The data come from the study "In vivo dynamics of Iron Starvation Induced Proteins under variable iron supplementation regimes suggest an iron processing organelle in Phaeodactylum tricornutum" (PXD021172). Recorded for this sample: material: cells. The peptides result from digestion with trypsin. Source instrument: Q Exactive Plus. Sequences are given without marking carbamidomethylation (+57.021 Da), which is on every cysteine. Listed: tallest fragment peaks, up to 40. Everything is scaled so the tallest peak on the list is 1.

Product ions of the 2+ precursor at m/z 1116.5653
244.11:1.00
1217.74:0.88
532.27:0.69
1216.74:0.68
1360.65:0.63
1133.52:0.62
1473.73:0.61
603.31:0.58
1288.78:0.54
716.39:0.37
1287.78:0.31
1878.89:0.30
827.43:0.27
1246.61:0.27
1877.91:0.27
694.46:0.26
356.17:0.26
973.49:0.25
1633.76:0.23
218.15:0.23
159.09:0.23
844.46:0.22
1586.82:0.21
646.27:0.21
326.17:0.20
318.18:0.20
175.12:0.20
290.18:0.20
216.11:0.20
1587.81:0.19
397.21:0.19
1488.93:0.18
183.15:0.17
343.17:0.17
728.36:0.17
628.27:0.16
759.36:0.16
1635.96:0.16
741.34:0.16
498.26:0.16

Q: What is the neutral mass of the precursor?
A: 2231.116 Da, i.e. (m/z − 1.00728) × 2.

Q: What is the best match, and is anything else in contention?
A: GWVSSEIINLCEQLAGQEAK (confidence 90%)

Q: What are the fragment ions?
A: b2 at 244.11 | y5 at 532.27 | y12 at 1360.65 | y10 at 1133.52 | y13 at 1473.73 | y6 at 603.31 | y7 at 716.39 | y8-NH3 at 827.43 | y11 at 1246.61 | y9 at 973.49 | y2 at 218.15 | imm(W) at 159.09 | y8 at 844.46 | y14 at 1586.82 | b6 at 646.27 | a2 at 216.11 | b3 at 343.17 | y13-H2O++ at 728.36 | b6-H2O at 628.27 | b7 at 759.36

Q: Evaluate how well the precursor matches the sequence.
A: The theoretical value, m/z 1116.5519, yields a relative error of +12.0 ppm.

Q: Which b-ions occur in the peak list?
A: b2, b3, b6 and b7.

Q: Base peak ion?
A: The signal at m/z 244.11 is annotated b2: the first 2 residues (GW), charge 1+.